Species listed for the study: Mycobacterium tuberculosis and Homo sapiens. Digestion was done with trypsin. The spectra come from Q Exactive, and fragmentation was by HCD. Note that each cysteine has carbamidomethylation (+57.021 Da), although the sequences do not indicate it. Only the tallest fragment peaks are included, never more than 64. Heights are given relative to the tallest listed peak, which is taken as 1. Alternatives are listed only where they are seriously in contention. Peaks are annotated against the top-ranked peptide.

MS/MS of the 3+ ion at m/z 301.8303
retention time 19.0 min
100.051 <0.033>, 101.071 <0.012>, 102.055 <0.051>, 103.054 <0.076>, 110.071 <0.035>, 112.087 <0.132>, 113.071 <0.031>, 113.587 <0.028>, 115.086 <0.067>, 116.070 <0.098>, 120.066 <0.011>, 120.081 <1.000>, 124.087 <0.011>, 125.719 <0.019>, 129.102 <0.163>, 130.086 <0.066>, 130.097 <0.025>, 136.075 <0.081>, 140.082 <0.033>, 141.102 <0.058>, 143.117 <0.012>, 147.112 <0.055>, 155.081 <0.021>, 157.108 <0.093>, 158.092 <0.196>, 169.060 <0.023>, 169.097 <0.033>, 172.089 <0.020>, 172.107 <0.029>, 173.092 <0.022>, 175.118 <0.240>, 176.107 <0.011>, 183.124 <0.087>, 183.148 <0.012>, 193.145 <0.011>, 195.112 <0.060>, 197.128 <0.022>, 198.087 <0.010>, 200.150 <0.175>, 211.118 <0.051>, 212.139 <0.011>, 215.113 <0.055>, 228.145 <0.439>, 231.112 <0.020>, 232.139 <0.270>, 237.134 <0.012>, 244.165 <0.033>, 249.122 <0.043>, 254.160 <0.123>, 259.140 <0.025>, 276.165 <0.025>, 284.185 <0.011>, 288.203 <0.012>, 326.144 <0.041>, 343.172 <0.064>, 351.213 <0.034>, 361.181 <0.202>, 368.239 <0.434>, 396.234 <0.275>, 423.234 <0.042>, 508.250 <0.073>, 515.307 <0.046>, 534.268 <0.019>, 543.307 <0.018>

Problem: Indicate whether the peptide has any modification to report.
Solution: No, none.

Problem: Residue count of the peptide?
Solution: 8 amino acid residues.

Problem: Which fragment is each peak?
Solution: 175.118 (y1), 232.139 (y2), 361.181 (y3), 508.250 (y4), 228.145 (b2), 396.234 (b4), 543.307 (b5), 157.108 (y1-H2O), 158.092 (y1-NH3), 215.113 (y2-NH3), 343.172 (y3-H2O), 172.089 (y3-H2O^2), 211.118 (b2-NH3), 200.150 (a2), 368.239 (a4), 515.307 (a5), 141.102 (AP-CO internal), 169.097 (AP internal), 102.055 (Imm-E), 112.087 (Imm-R-NH3), 120.081 (Imm-F)

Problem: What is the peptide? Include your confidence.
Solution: RAPAFEGR
Reliability: very high, 99%
Close rivals: none found

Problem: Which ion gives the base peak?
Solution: m/z 120.081 is labelled Imm-F, which refers to the immonium ion of phenylalanine.

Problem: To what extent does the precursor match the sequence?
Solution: Theoretical m/z 301.8314; mass error -3.5 ppm.

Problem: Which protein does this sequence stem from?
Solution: Polymeric immunoglobulin receptor (PIGR, P01833, Homo sapiens), residues 289 to 296.

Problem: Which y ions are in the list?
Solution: y1, y2, y3 and y4.